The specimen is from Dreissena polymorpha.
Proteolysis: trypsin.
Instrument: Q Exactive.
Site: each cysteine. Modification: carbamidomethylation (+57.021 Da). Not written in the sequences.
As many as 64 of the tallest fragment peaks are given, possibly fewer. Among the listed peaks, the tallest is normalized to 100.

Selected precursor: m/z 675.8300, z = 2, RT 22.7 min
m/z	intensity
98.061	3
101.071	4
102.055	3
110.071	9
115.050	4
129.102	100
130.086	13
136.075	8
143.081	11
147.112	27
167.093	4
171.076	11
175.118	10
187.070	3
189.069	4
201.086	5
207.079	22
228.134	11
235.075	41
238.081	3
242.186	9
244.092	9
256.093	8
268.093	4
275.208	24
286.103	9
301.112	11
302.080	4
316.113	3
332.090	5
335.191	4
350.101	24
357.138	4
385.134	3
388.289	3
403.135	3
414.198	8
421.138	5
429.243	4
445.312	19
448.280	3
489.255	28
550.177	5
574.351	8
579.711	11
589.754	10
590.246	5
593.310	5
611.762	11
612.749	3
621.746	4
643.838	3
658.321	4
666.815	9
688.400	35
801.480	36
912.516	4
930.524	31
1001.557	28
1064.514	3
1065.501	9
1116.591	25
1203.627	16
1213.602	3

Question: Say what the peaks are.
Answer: 147.11: y1 +K | 275.21: y2 +K | 388.29: y3 +L | 445.31: y4 +G | 574.35: y5 +E | 688.40: y6 +N | 801.48: y7 +I | 930.52: y8 +E | 1001.56: y9 +A | 1116.59: y10 +D | 1203.63: y11 +S | 235.08: b2 +M(+15.99)S | 350.10: b3 +D | 421.14: b4 +A | 550.18: b5 +E | 129.10: y1-H2O | 130.09: y1-NH3 | 912.52: y8-H2O | 593.31: y11-H2O 2+ | 171.08: b2-CH4SO | 286.10: b3-CH4SO | 332.09: b3-H2O | 357.14: b4-CH4SO | 207.08: a2 | 187.07: DA internal | 201.09: AE internal | 228.13: IN internal | 242.19: LK internal | 244.09: NE internal | 301.11: NEG internal | 316.11: DAE internal | 414.20: INEG internal | 102.06: immonium E

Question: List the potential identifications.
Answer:
1. M(+15.99)SDAEINEGLKK (secure)

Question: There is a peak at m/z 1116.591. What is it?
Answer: Peak at m/z 1116.591, assigned y10: the last 10 residues (DAEINEGLKK), charge 1+.